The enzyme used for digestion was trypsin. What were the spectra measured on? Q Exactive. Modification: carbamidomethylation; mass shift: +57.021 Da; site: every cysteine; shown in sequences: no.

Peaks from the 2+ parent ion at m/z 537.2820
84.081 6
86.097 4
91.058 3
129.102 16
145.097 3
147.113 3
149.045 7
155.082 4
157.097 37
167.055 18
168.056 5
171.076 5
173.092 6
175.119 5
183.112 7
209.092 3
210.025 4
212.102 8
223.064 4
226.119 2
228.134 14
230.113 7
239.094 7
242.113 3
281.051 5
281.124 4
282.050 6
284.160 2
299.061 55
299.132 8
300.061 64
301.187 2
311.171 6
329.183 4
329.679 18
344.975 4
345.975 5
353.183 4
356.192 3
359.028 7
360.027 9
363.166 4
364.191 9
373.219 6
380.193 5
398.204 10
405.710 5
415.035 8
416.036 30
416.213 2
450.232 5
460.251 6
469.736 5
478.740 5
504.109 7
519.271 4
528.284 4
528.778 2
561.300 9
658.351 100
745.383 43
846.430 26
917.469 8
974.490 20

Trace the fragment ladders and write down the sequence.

The precursor's neutral mass is 1072.549 Da, given m/z 537.2820 and charge 2+.

From the C-terminus, the y series, with water plus one proton (19.018) as its origin:
y1 175.119: +156.101 = R
y3 373.219: +198.100 = a gap (could be P + T, in either order)
y4 460.251: +87.032 = S
y5 561.300: +101.049 = T
y6 658.351: +97.051 = P
y7 745.383: +87.032 = S
y8 846.430: +101.047 = T
y9 917.469: +71.039 = A
y10 974.490: +57.021 = G
Subtracting the last y ion from MH+: 99.07 = V

We read the b series from the N-terminus, starting from a proton (1.007):
b ion 157.097: +156.090 = a gap (could be R, or G + V, in either order)
b ion 228.134: +71.037 = A
b ion 329.183: +101.049 = T
b ion 416.213: +87.030 = S

That gives VGATSPTS(198.100 Da)R; these steps do not settle the rest.

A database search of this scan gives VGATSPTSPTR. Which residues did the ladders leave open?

PT accounts for the 198.100 gap (calc. 198.100).
Whole peptide: calculated 1072.551 Da, measured 1072.549.

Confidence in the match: 99%
Peak identities:
* 658.351 = y6
* 745.383 = y7
* 157.097 = b2
* 846.430 = y8
* 974.490 = y10
* 329.679 = y6²⁺
* 129.102 = a2
* 228.134 = b3
* 398.204 = b5-H2O
* 561.300 = y5
* 364.191 = y7-H2O²⁺
* 917.469 = y9
* 212.102 = internal GAT-H2O
* 230.113 = internal GAT
* 311.171 = b4-H2O
* 460.251 = y4
* 373.219 = y3
* 173.092 = internal AT
* 450.232 = y9-H2O²⁺
* 175.119 = y1
* 478.740 = y10-H2O²⁺
* 155.082 = internal AT-H2O
* 329.183 = b4
* 356.192 = y3-NH3
* 145.097 = internal AT-CO
* 301.187 = a4
* 416.213 = b5